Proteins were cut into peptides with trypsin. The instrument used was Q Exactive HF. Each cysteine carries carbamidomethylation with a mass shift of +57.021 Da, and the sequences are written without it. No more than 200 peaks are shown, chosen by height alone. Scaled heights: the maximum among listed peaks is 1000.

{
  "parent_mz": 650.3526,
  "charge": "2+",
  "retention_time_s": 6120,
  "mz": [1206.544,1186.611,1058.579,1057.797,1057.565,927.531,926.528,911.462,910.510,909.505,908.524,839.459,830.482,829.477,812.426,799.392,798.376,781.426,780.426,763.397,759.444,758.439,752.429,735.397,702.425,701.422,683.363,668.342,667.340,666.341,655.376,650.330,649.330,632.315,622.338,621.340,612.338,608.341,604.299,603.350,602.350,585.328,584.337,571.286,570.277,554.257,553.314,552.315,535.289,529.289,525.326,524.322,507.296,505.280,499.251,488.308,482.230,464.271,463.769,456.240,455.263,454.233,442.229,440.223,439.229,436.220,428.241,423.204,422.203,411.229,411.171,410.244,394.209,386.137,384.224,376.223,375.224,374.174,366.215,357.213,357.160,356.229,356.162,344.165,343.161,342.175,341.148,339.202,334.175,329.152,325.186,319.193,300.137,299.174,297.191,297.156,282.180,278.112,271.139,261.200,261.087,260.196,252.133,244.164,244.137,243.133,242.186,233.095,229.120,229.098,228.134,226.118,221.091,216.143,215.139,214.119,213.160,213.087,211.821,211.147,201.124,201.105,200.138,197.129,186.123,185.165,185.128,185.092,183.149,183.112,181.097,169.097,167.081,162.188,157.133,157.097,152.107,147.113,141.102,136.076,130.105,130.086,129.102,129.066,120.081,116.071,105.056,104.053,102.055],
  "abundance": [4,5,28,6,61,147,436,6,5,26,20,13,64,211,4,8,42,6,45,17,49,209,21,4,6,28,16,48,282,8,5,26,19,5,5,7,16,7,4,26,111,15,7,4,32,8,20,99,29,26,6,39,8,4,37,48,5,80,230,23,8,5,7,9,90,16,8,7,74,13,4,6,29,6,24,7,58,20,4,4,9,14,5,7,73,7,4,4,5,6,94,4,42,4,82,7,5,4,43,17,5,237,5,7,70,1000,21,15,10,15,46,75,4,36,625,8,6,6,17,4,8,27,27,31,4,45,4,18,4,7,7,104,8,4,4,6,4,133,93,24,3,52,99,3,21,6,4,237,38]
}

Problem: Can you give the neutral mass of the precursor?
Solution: Evaluating 2 × (m/z − 1.00728) gives 1298.691 Da.

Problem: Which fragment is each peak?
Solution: 147.113 = y1 +K; 260.196 = y2 +I; 375.224 = y3 +D; 488.308 = y4 +I; 602.350 = y5 +N; 701.422 = y6 +V; 758.439 = y7 +G; 829.477 = y8 +A; 926.528 = y9 +P; 463.769 = y9^2; 1057.565 = y10 +M; 529.289 = y10^2; 1186.611 = y11 +E; 243.133 = b2 +LE; 374.174 = b3 +M; 129.102 = y1-H2O; 130.086 = y1-NH3; 242.186 = y2-H2O; 357.213 = y3-H2O; 584.337 = y5-H2O; 585.328 = y5-NH3; 908.524 = y9-H2O; 909.505 = y9-NH3; 356.162 = b3-H2O; 215.139 = a2; 129.066 = int AG; 141.102 = int PA-CO; 157.097 = int GV; 169.097 = int PA; 186.123 = int VN-CO; 200.138 = int NI-CO; 201.105 = int MP-CO; 201.124 = int ID-CO; 214.119 = int VN; 226.118 = int PAG; 228.134 = int NI; 229.098 = int MP; 229.120 = int ID; 271.139 = int GVN; 300.137 = int MPA; 325.186 = int PAGV; 342.175 = int AGVN; 343.161 = int NID; 357.160 = int MPAG; 384.224 = int GVNI; 439.229 = int PAGVN; 442.229 = int VNID; 552.315 = int PAGVNI; 102.055 = E immonium; 104.053 = M immonium; 105.056 = M immonium M+1; 130.105 = y1-H2O M+1; 216.143 = a2 M+1; 244.137 = b2 M+1; 261.200 = y2 M+1; 344.165 = int NID M+1; 376.223 = y3 M+1; 464.271 = y9^2 M+1; 553.314 = int PAGVNI M+1; 603.350 = y5 M+1; 702.425 = y6 M+1; 759.444 = y7 M+1; 830.482 = y8 M+1; 910.510 = y9-NH3 M+1; 927.531 = y9 M+1

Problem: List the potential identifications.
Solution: LEMPAGVNIDIK [0.99]

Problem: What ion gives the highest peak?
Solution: The identity of the m/z 243.133 peak is b2: the first 2 residues (LE), charge 1+.

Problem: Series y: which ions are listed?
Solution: y1, y2, y3, y4, y5, y6, y7, y8, y9, y10 and y11.